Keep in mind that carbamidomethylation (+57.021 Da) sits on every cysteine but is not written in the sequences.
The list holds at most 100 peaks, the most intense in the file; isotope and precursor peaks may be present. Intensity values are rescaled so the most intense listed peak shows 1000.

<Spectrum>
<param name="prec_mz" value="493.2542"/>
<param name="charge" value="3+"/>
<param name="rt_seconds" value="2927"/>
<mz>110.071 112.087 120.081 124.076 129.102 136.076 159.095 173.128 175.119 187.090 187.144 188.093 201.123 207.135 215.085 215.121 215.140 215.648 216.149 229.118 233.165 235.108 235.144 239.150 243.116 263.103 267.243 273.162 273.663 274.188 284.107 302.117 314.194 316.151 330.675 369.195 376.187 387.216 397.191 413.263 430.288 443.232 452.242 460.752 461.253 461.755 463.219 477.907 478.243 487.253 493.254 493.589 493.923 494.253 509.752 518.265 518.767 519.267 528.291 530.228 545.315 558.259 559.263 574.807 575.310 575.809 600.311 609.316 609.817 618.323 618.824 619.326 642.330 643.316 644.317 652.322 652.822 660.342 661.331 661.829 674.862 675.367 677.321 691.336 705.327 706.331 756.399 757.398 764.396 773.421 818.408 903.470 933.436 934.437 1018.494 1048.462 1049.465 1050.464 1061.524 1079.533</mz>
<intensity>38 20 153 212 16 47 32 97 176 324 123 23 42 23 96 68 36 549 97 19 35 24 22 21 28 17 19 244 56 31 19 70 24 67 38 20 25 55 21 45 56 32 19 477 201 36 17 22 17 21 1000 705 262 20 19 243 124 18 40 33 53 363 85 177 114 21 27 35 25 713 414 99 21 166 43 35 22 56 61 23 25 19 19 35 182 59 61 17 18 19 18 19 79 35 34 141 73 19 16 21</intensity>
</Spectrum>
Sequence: M[+15.9949]LS[-18.0106]LDFLDDVRR, tentative, 40%
Precursor neutral mass: 1476.741 Da
Fragment matches: imm(R-NH3) (112.087); imm(F) (120.081); y1 (175.119); int. LD-CO (201.123); y3-NH3++ (207.135); y3++ (215.648); y3++ 13C (216.149); int. LD (229.118); int. DF-CO (235.108); b2-H2O (243.116); int. DF (263.103); y4++ (273.162); y4++ 13C (273.663); y2-NH3 (314.194); y5++ (330.675); int. LDF (376.187); y6++ (387.216); y3-NH3 (413.263); y3 (430.288); b4 (443.232); y7-NH3++ (452.242); y7++ (460.752); y7++ 13C (461.253); y7++ 13C2 (461.755); parent-H2O+++ (487.253); parent+++ (493.254); parent+++ 13C (493.589); parent+++ 13C2 (493.923); parent+++ 13C3 (494.253); y8-NH3++ (509.752); y8++ (518.265); y8++ 13C (518.767); y8++ 13C2 (519.267); y4-NH3 (528.291); y4 (545.315); b5 (558.259); b5 13C (559.263); y9++ (574.807); y9++ 13C (575.310); y9++ 13C2 (575.809); y10-H2O++ (600.311); y10++ (609.316); y10++ 13C (609.817); y5-H2O (642.330); y5-NH3 (643.316); y5-NH3 13C (644.317); b11++ (652.322); b11++ 13C (652.822); y5 (660.342); b6 (705.327); b6 13C (706.331); y6-NH3 (756.399); y6-NH3 13C (757.398); y6 (773.421); b7 (818.408); y7-NH3 (903.470); b8 (933.436); b8 13C (934.437); y8-NH3 (1018.494); b9 (1048.462); b9 13C (1049.465); b9 13C2 (1050.464)

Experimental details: Origin (species): Homo sapiens. The sample: strain: HEK293T; material: cells; genotype: overexpression of Flag-tagged Amuc_2172; treatment: bait: Flag-Amuc_2172; extract: anti-Flag immunoprecipitation. The proteins had been digested by trypsin. Acquisition details: instrument Orbitrap Fusion Lumos, fragmentation HCD.